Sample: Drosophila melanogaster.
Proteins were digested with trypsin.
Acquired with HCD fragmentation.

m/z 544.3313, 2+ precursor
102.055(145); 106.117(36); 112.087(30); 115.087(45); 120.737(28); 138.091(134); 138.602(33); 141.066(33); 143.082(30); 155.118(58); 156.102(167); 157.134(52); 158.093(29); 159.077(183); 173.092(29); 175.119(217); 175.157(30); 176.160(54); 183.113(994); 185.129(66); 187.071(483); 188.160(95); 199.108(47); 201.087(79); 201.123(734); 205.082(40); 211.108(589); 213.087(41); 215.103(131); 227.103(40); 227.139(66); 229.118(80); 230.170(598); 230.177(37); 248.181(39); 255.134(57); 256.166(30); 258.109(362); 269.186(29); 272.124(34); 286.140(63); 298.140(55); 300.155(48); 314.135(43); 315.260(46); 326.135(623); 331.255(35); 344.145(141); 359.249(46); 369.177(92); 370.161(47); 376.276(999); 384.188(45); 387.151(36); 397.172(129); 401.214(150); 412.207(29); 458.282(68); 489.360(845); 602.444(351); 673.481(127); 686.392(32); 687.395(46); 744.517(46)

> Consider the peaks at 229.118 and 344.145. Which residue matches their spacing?
Spacing 115.027 -> aspartate (D), residue mass 115.027.

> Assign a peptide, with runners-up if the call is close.
EVDAALLK(tmt) - 99%

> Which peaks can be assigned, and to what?
ion	m/z
y1	376.276
y2	489.360
a2	201.123
b3-H2O	326.135
whole tag	230.170
b2-H2O	211.108
internal-DA	187.071
internal-DAA	258.109
y3	602.444
internal-DA-CO	159.077
a1	102.055
b3	344.145
internal-VD	215.103
b4-H2O	397.172
y4	673.481
b2	229.118
internal-AL	185.129
internal-VDA	286.140
internal-AL-CO	157.134
y1-NH3	359.249
y5	744.517
internal-AA-CO	115.087
internal-AA	143.082
internal-AAL	256.166

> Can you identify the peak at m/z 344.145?
The identity of the m/z 344.145 peak is b3: the first 3 residues (EVD), charge 1+.

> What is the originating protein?
Large ribosomal subunit protein eL6 (RpL6, Q9V9W3), residues 223 to 230.

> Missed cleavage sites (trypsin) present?
None present.

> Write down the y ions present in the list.
y1, y2, y3, y4 and y5.